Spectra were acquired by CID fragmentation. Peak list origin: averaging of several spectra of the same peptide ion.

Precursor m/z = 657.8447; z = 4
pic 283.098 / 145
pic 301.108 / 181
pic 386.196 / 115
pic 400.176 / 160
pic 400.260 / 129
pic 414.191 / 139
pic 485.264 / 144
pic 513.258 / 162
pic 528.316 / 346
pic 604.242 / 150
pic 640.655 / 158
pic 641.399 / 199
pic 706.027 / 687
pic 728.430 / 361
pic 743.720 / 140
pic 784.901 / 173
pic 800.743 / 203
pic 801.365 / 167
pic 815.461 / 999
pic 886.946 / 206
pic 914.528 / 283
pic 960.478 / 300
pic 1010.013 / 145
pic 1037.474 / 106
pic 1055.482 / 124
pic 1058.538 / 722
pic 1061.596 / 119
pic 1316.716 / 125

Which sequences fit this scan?
VEGNLPVFGFHDPASFVSSIQKPR - firm, 99%

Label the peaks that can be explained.
- internal-EGN-H2O, 283.098
- internal-EGN, 301.108
- b(4), 400.176
- y(3), 400.260
- internal-EGNL, 414.191
- a(5), 485.264
- b(5), 513.258
- y(4), 528.316
- y(17)+++, 640.655
- y(5), 641.399
- y(19)+++, 706.027
- y(6), 728.430
- y(20)+++, 743.720
- y(14)++, 784.901
- y(22)+++, 800.743
- y(7), 815.461
- y(16)++, 886.946
- y(8), 914.528
- y(17)++, 960.478
- y(18)++, 1010.013
- y(19)++, 1058.538
- y(9), 1061.596
- y(12), 1316.716

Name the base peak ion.
At m/z 815.461: y(7), corresponding to the last 7 residues (SSIQKPR), charge 1+.

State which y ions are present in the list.
y3, y4, y5, y6, y7, y8, y9, y12, y14, y16, y17, y18, y19, y20 and y22.